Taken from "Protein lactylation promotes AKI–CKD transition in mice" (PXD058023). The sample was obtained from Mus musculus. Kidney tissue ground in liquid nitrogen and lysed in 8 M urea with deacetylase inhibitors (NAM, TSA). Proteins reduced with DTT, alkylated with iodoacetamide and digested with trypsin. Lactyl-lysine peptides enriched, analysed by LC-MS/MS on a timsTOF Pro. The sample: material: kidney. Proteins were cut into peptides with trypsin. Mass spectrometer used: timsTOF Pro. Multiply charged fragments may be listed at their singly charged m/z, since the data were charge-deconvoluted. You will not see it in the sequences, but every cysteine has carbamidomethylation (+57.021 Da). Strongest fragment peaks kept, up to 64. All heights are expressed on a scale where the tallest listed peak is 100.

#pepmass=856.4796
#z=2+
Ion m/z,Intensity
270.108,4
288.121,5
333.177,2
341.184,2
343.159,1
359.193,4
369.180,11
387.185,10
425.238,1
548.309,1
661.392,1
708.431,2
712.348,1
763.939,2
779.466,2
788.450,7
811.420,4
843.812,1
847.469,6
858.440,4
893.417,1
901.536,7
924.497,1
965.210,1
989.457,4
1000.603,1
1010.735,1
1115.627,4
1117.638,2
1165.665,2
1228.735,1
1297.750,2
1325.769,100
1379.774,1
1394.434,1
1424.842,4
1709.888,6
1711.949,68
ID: GETVPLDVLQIK[hydroxyisobutyryl]GEK - very likely, 90%
Modified residues: hydroxyisobutyrylation on K12
Calculated monoisotopic mass: 1710.9404 Da
Error: +2.5 ppm
Matched intensity: 87%
Backbone bonds with an ion: 9 of 14
Protein: Acylglycerol kinase, mitochondrial (Agk, Q9ESW4)
Location: 185-199
Species: Mus musculus
Order not fixed by the main ion series: G1-T3, Q10-I11, G13-K15
Peak identities:
270.108 b3-H2O
288.121 b3
333.177 y3
359.193 a4
369.180 b4-H2O
387.185 b4
425.238 int VPLD
712.348 b7
788.450 y6
811.420 b8
847.469 prec-H2O²⁺
901.536 y7
924.497 b9
1000.603 y8
1115.627 y9
1165.665 b11
1228.735 y10
1325.769 y11
1379.774 b12
1424.842 y12
1711.949 prec